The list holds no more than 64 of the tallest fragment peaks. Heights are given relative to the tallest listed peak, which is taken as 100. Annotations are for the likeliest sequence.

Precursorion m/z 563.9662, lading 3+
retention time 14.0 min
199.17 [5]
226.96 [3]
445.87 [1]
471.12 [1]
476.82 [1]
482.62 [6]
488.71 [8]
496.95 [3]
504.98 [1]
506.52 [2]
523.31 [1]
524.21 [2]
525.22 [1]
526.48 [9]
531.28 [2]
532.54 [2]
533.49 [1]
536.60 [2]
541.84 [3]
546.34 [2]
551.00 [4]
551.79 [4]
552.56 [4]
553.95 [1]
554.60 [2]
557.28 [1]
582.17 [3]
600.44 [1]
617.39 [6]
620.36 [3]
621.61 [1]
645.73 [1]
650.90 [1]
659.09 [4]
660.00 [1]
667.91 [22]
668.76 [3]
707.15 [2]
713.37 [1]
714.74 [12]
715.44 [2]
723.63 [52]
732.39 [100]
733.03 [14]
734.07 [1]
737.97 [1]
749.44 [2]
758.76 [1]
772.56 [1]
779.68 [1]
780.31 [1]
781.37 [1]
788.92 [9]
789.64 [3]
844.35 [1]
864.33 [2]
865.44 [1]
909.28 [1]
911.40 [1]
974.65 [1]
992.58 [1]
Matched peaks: y5 (620.36), y6 (749.44), y8++ (496.95), y10++ (617.39), y11++ (667.91), y12++ (732.39), y13++ (788.92), y13+++ (526.48), b12++ (707.15), y11-H2O++ (659.09), y12-H2O++ (723.63), a2 (199.17), y12+++ or y8-NH3++ (488.71)
Sequence: LIETIKKDENNNMK, probability 99%
Mods: none; Chemical formula: C71H124N20O25S; Monoisotopic mass: 1688.8767 Da; Backbone bonds with an ion: 8 of 13; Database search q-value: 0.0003; Protein: DNA-directed RNA polymerase subunit beta (rpoB, A0A1F2PEM3); Stretches of unproven order: I5-K6, K7-D8, M13-K14

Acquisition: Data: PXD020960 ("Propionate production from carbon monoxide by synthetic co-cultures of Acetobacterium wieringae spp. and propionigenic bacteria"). The study's record names Acetobacterium wieringae and Anaerotignum neopropionicum DSM 3847. Sample details: strain: Acetobacterium wieringae strain JM + Anaerotignum neopropionicum DSM 3847; material: cell pellet; treatment: carbon monoxide with 20 mM acetate; medium: basal medium with 1 mM formate, 0.1 g/L yeast extract, 20 mM acetate, CO/N2/CO2 (50:30:20) headspace; time: day 4; extract: SDS lysate, in-gel trypsin digest; fraction: gel slice 1. The proteins had been digested by trypsin. Data were collected with CID fragmentation on LTQ Orbitrap. Low-resolution MS/MS; allow 0.5 m/z on fragment masses.